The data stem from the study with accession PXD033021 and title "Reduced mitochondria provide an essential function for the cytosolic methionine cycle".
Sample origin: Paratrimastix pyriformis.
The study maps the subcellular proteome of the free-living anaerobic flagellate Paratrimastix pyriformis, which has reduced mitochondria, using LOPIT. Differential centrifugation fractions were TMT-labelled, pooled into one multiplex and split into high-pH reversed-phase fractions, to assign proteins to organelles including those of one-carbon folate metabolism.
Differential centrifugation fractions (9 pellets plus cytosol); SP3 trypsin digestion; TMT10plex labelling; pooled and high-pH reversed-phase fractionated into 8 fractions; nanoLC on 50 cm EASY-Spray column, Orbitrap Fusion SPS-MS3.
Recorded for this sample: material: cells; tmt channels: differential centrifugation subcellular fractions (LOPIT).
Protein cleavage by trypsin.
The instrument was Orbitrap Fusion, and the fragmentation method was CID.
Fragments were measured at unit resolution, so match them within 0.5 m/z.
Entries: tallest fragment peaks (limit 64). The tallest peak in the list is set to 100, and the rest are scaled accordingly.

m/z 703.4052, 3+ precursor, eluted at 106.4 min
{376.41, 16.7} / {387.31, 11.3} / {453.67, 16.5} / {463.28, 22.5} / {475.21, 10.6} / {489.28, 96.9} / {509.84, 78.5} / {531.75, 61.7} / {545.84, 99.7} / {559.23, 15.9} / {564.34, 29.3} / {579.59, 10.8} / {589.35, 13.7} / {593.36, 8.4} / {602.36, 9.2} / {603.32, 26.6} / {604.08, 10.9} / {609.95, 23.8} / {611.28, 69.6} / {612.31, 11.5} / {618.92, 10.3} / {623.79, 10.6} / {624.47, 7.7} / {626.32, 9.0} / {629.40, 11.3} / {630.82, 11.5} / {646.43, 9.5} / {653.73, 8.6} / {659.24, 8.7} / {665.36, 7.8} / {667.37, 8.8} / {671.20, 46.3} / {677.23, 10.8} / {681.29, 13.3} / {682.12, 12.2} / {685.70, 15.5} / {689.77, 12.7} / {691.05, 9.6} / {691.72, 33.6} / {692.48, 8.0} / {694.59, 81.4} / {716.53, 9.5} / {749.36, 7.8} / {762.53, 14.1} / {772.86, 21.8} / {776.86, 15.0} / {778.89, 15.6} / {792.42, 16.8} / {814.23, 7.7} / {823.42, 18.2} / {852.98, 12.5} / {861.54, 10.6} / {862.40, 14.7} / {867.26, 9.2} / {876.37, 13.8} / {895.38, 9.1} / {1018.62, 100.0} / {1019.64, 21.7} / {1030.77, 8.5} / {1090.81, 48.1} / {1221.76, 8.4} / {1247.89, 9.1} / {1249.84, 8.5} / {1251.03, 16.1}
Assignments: y1 +K[TMT6plex] at 376.41; y2 +S at 463.28; y3 +T at 564.34; y5 +DL at 792.42; y7 +PE at 1018.62; y7^2 at 509.84; b3 +[TMT6plex]-LLH at 593.36; b7^2 at 489.28; b8 +I at 1090.81; b8^2 at 545.84; b11^2 +PED at 716.53; b12^2 +L at 772.86; b13^2 +T at 823.42; b14^2 +S at 867.26; y12-18^2 at 749.36; b10^2 or y10^2 at 659.24; y7 isotope at 1019.64
ID: [TMT6plex]-LLHPTDAIPEDLTSK[TMT6plex]
Estimated confidence: 0.99
Elemental formula: C89[13C]8H160N20[15N]2O29; Matched intensity: 44%; Bonds covered: 8 of 14; Species: Paratrimastix pyriformis; Measured neutral mass: 2107.194 Da; Stretches of unproven order: L1-H3, P4-A7, P9-E10